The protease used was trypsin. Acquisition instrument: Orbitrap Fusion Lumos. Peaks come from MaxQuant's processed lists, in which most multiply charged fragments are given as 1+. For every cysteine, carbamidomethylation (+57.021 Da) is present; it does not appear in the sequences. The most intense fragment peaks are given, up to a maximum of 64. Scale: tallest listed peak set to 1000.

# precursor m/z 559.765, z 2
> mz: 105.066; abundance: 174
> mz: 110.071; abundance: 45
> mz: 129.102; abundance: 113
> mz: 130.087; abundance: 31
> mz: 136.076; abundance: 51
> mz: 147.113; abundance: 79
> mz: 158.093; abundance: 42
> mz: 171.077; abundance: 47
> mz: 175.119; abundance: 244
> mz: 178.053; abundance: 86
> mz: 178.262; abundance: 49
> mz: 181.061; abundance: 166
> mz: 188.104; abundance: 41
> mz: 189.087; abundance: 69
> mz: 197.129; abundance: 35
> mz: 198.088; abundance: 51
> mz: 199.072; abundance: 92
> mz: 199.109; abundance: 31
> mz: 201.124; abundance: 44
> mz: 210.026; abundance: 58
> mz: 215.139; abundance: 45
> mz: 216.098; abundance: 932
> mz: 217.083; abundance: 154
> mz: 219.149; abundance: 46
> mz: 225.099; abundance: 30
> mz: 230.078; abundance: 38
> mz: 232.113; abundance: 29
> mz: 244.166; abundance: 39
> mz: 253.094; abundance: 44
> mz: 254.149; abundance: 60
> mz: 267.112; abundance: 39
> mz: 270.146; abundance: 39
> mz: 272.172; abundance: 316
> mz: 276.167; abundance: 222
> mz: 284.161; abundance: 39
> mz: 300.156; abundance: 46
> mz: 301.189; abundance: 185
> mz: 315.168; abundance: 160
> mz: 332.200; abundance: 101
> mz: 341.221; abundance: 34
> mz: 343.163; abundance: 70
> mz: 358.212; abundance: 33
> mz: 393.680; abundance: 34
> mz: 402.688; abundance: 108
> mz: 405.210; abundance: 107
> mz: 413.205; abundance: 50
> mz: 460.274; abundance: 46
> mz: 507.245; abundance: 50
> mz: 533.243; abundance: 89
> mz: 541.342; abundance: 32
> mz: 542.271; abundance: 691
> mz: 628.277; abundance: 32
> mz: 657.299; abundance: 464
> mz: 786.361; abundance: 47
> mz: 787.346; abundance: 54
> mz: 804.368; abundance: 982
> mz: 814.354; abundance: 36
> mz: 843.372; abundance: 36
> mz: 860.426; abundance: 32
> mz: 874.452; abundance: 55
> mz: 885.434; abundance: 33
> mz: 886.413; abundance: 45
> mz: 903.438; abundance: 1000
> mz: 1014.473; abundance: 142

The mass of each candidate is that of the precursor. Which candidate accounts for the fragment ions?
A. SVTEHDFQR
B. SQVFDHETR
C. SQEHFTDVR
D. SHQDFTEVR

(B)

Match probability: 0.99
Fragment assignments: 110.071 -> imm(H), 158.093 -> y1-17, 175.119 -> y1, 188.104 -> a2, 198.088 -> b2-18, 199.072 -> b2-17, 216.098 -> b2, 225.099 -> internal DH-28, 253.094 -> internal DH, 267.112 -> internal HE, 276.167 -> y2, 315.168 -> b3, 393.680 -> y6-18^2+, 402.688 -> y6^2+, 405.210 -> y3, 507.245 -> y8-18^2+, 542.271 -> y4, 657.299 -> y5, 786.361 -> y6-18, 787.346 -> y6-17, 804.368 -> y6, 843.372 -> b7, 885.434 -> y7-18, 886.413 -> y7-17, 903.438 -> y7, 1014.473 -> y8-17